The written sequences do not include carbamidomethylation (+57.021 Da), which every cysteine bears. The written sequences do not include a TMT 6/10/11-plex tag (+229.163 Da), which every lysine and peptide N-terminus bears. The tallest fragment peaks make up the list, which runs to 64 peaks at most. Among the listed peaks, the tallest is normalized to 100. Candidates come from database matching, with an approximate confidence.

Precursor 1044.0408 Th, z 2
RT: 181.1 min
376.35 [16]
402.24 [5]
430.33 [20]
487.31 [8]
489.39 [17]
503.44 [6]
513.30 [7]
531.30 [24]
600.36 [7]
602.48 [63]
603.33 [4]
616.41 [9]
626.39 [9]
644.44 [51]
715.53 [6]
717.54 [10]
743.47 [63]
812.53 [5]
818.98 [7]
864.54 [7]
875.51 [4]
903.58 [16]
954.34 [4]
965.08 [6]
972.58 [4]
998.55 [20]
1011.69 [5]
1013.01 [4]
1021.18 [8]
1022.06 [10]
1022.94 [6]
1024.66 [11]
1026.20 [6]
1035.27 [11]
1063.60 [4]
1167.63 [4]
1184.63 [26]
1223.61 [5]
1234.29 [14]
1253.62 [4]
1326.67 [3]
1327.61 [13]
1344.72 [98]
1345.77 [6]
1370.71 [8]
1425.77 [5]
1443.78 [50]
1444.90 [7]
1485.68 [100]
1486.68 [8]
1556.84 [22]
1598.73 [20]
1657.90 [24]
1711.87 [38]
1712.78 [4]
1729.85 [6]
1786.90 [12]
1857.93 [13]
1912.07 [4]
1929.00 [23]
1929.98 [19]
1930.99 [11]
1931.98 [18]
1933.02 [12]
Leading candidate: AETLVCCCFDLLK 0.99
PTMs: only the fixed ones | Formula: C85[13C]8H153N19[15N]2O26S3 | Calculated mass: 2086.0667 Da | Precursor mass error: +0.2 ppm | Intensity explained: 79% | Cleavages seen: 12 of 12 | Observed mass: 2086.067 Da | Order taken from the database: none
Fragment ions:
376.35: y1
402.24: a2
430.33: b2
489.39: y2
503.44: a3
513.30: b3-H2O
531.30: b3
602.48: y3
603.33: y3 isotope
616.41: a4
626.39: b4-H2O
644.44: b4
715.53: a5
717.54: y4
743.47: b5
864.54: y5
875.51: a6
903.58: b6
1024.66: y6
1035.27: prec-H2O++
1063.60: b7
1167.63: y7-NH3
1184.63: y7
1223.61: b8
1326.67: y8-H2O
1327.61: y8-NH3
1344.72: y8
1345.77: y8 isotope
1370.71: b9
1425.77: y9-H2O
1443.78: y9
1444.90: y9 isotope
1485.68: b10
1486.68: b10 isotope
1556.84: y10
1598.73: b11
1657.90: y11
1711.87: b12
1712.78: b12 isotope
1786.90: y12

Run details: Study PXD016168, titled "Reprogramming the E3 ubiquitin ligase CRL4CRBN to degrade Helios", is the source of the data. The sample was prepared from Homo sapiens. The study develops small-molecule molecular glues that reprogram the CRL4-CRBN E3 ligase to degrade the Treg transcription factor Helios. Global proteomics in Jurkat cells treated with DMSO (triplicate) or 1 µM of compound ALV1 or ALV2 for 4 hours assesses degradation selectivity, with all conditions multiplexed in one TMT 11-plex pool analysed as 24 fractions. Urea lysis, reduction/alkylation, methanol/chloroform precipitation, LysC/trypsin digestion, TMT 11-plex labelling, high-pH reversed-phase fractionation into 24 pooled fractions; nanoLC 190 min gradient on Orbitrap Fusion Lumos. Experimental condition: run type: fraction series; strain: Jurkat; material: cells; health: T-cell acute lymphoblastic leukemia cell line; time: 4 hours; tmt channels: vehicle (DMSO) x3, ALV1 1 µM, ALV2 1 µM; fraction: 9. For digestion, trypsin was used. Instrument: Orbitrap Fusion Lumos (fragmentation by CID). Low-resolution MS/MS; allow 0.5 m/z on fragment masses.